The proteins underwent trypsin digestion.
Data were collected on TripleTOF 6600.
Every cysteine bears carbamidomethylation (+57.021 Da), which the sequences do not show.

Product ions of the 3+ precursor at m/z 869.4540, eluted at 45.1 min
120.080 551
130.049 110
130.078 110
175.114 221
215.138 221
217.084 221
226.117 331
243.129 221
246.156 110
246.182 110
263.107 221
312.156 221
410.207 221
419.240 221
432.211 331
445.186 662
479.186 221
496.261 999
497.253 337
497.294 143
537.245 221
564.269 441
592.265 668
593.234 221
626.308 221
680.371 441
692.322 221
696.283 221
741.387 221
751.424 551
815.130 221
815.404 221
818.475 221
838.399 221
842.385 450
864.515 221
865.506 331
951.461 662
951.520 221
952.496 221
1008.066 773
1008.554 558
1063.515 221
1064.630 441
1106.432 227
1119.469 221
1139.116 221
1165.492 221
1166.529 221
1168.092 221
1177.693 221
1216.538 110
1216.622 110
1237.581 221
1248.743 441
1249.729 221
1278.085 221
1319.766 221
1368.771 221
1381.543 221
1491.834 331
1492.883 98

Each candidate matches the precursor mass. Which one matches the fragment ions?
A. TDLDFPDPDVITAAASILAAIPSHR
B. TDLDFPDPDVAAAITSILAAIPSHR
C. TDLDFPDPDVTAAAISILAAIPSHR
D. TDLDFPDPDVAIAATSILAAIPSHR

TDLDFPDPDVTAAAISILAAIPSHR, choice C. Counting the matched b and y ions gives 11 for A, 11 for B, 15 for C and 11 for D.

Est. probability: 99%
Fragment matches:
imm F: 120.080
b2: 217.084
b3-H2O: 312.156
b4: 445.186
y4: 496.261
a5: 564.269
b5: 592.265
y6: 680.371
y7: 751.424
y8: 864.515
y20^2: 1008.066
y10: 1064.630
y22^2: 1139.116
y11: 1177.693
b11: 1216.538
b24^2: 1216.622
y12: 1248.743
y13: 1319.766